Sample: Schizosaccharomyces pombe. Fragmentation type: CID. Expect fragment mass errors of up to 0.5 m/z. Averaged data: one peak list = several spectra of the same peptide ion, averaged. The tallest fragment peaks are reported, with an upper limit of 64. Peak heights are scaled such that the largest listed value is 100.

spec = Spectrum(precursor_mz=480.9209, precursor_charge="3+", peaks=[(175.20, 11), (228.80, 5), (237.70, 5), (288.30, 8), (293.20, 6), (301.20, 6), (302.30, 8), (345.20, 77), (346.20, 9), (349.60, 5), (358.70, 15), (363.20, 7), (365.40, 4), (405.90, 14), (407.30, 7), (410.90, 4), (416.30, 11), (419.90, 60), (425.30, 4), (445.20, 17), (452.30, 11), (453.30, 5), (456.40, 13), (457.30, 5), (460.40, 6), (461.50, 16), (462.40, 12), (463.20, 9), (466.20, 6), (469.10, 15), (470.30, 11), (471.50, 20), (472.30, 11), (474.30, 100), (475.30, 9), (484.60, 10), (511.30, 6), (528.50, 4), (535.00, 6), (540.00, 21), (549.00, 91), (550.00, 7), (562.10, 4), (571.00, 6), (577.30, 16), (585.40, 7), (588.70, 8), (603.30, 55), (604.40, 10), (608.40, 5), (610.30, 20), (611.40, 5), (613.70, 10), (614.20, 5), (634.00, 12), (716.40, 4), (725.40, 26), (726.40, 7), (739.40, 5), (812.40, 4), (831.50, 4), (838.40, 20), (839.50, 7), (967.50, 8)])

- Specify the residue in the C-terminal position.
  Arginine [R].

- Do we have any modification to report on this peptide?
  No modifications to list.

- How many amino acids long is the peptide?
  12 amino acid residues.

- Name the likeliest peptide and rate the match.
  YHPIVDLEEGIR
P(correct): 99%

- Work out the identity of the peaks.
  175.20: y1
288.30: y2
345.20: y3
474.30: y4
237.70: y4++
603.30: y5
302.30: y5++
716.40: y6
358.70: y6++
831.50: y7
416.30: y7++
571.00: y10++
301.20: b2
511.30: b4
610.30: b5
725.40: b6
363.20: b6++
838.40: b7
419.90: b7++
967.50: b8
484.60: b8++
549.00: b9++
577.30: b10++
634.00: b11++
540.00: b9-H2O++
475.30: y4 M+1
604.40: y5 M+1
611.40: b5 M+1
726.40: b6 M+1
839.50: b7 M+1

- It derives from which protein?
  Sterol-4-alpha-carboxylate 3-dehydrogenase erg26, decarboxylating (erg26, O43050), residues 317 to 328.